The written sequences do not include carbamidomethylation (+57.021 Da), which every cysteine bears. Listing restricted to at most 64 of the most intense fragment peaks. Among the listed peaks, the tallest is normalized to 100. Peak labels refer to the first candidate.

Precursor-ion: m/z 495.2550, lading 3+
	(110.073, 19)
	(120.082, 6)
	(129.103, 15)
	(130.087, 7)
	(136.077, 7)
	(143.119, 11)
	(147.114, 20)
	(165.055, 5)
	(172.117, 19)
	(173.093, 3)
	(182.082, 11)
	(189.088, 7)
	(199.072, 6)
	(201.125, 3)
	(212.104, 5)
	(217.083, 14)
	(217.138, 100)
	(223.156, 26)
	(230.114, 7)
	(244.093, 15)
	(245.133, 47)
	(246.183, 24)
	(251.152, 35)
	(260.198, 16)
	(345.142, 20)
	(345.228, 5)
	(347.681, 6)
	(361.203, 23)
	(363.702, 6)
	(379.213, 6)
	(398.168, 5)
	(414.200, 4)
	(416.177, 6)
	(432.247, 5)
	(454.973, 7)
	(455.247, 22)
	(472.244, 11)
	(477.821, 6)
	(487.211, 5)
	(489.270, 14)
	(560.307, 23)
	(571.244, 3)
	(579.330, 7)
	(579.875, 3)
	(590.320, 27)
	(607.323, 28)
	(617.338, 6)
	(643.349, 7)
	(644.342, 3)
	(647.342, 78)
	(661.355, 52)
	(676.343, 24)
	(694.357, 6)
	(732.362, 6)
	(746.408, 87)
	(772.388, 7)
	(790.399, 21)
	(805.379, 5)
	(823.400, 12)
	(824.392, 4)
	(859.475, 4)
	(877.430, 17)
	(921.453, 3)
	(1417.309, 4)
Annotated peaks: 147.114 (y1+ +K), 246.183 (y2+ +V), 489.270 (y4+ +QD), 590.320 (y5+ +T), 661.355 (y6+ +A), 790.399 (y7+ +E), 877.430 (y8+ +S), 251.152 (b2+ +HL), 379.213 (b3+ +Q), 607.323 (b5+ +DL), 694.357 (b6+ +S), 347.681 (b6++), 823.400 (b7+ +E), 129.103 (y1-H2O+), 130.087 (y1-NH3+), 472.244 (y4-NH3+), 643.349 (y6-H2O+), 772.388 (y7-H2O+), 676.343 (b6-H2O+), 223.156 (a2+), 579.330 (a5+), 173.093 (int. AT), 189.088 (int. SE-CO), 199.072 (int. SE-H2O), 201.125 (int. LS), 212.104 (int. TQ-H2O), 217.083 (int. SE), 230.114 (int. TQ), 244.093 (int. QD), 345.142 (int. TQD), 416.177 (int. ATQD), 110.073 (imm H)
Ranking:
- HLQDLSEATQDVK - 0.99
Elemental formula: C62H102N18O24
Mass error: +7.9 ppm
Share of listed intensity explained: 47%
Cleavages seen: 9 of 12
Organism: Homo sapiens
Residues the ladder does not order: H1-L2, D4-L5, Q10-D11

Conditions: This one is from Homo sapiens. Precursors were fragmented using HCD.